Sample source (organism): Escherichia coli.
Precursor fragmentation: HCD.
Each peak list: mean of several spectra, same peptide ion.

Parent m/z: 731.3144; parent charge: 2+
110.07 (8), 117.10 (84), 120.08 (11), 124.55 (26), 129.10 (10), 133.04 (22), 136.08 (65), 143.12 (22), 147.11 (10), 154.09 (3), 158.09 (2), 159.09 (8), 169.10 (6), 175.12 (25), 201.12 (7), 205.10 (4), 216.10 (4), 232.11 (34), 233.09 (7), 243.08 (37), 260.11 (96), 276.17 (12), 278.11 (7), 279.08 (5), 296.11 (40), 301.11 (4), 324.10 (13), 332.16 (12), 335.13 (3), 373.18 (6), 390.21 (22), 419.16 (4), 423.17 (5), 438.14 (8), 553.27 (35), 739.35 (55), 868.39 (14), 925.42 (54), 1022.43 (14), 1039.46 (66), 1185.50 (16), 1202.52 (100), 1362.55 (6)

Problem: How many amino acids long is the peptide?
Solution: 11 residues in total.

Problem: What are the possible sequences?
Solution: VC(cam)YNGEWYNTR (0.99)

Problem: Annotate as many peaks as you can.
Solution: 133.04: immonium C(cam), 136.08: immonium Y, 158.09: y1-NH3, 159.09: immonium W, 175.12: y1, 216.10: int NT, 232.11: a2, 260.11: b2, 276.17: y2, 278.11: int YN, 296.11: int C(cam)Y-CO, 301.11: int NGE, 324.10: int C(cam)Y, 335.13: int YNG, 373.18: y3-NH3, 390.21: y3, 423.17: b3, 438.14: int C(cam)YN, 553.27: y4, 739.35: y5, 868.39: y6, 925.42: y7, 1022.43: y8-NH3, 1039.46: y8, 1185.50: y9-NH3, 1202.52: y9, 1362.55: y10

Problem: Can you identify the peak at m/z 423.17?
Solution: You are looking at b3 at m/z 423.17, which corresponds to the first 3 residues (VCY), charge 1+.

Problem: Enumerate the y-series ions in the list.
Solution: y1, y2, y3, y4, y5, y6, y7, y8, y9 and y10.